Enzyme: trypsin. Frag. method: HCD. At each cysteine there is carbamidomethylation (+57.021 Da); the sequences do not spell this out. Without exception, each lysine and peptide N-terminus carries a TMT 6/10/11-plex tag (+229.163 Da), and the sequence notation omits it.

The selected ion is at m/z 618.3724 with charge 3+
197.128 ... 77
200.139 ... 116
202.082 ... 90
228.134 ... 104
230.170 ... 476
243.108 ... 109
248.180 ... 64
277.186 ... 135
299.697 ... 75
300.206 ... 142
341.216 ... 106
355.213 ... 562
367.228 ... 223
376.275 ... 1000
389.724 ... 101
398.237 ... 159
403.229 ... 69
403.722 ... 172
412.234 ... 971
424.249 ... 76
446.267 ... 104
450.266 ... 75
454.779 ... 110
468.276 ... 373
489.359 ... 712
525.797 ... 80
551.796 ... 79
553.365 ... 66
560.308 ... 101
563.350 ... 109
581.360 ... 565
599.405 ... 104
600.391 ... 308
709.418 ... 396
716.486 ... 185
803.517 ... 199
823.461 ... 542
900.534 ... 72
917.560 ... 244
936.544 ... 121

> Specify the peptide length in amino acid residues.
12 residues long.

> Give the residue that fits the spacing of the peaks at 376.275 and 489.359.
Gap: 113.084 | Match: leucine or isoleucine (L/I) | Residue mass: 113.084

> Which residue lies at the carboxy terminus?
Lysine [K].

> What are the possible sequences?
HTLQNINSVQLK (firm, 99%)

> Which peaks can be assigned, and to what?
200.139  int(NI-CO)
202.082  int(NS)
228.134  int(NI)
230.170  tag ion
243.108  int(QN)
341.216  int(VQL)
355.213  b4++
367.228  b1
376.275  y1
403.229  b5-H2O++
403.722  b5-NH3++
412.234  b5++
450.266  b2-H2O
468.276  b2
489.359  y2
525.797  b7++
553.365  a3
560.308  b8-H2O++
563.350  b3-H2O
581.360  b3
599.405  y3-H2O
600.391  y3-NH3
709.418  b4
716.486  y4
803.517  y5
823.461  b5
900.534  y6-NH3
917.560  y6
936.544  b6

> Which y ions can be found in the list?
y1, y2, y4, y5 and y6.

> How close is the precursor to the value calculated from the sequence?
theoretical_mz=618.3718; error=+0.9 ppm.